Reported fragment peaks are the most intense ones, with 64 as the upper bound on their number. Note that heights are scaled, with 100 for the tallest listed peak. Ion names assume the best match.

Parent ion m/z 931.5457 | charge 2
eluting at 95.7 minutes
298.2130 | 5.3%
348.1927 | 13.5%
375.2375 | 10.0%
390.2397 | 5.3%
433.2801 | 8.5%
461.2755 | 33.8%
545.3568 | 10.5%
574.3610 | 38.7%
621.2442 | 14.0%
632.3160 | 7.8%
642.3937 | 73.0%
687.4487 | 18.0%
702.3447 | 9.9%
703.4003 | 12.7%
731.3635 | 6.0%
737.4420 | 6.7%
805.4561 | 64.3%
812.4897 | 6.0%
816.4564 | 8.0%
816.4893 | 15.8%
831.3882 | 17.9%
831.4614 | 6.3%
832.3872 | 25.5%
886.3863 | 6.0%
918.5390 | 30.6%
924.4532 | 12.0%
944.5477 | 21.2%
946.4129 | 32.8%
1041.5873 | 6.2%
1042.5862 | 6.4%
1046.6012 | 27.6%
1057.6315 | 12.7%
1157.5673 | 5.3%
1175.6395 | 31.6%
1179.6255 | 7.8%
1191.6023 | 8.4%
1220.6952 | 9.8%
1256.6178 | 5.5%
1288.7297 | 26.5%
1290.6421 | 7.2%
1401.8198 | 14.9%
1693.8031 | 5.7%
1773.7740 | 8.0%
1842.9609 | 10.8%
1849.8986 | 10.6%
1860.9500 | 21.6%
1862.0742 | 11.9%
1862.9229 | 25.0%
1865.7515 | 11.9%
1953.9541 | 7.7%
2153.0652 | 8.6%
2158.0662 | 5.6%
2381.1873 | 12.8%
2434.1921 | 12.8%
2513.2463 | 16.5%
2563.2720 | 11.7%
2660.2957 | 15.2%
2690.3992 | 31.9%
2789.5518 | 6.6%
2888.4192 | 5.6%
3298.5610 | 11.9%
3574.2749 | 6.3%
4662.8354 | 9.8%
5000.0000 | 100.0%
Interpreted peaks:
ion	m/z
y3 +SLR	375.2375
y6 +PAV	642.3937
y7 +Y	805.4561
y8 +L	918.5390
y9 +Q	1046.6012
y10 +E	1175.6395
y11 +L	1288.7297
y12 +I	1401.8198
b3 +YIA	348.1927
b4 +L	461.2755
b5 +I	574.3610
b6 +L	687.4487
b7 +E	816.4893
b8 +Q	944.5477
b9 +L	1057.6315
b10 +Y	1220.6952
a4	433.2801
p	1862.0742
IAL internal	298.2130
Shortlist:
* YIALILEQLYPAVSLR [99%]
Modified residues: none | Elemental formula: C89H144N20O23 | Bonds covered: 9 of 15 | Residues whose order the peaks leave open: Y1-A3, P11-V13, S14-R16

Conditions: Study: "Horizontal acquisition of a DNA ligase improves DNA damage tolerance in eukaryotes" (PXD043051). The sample was prepared from Adineta vaga. Proteins were subjected to digestion with trypsin. Recorded on timsTOF Pro.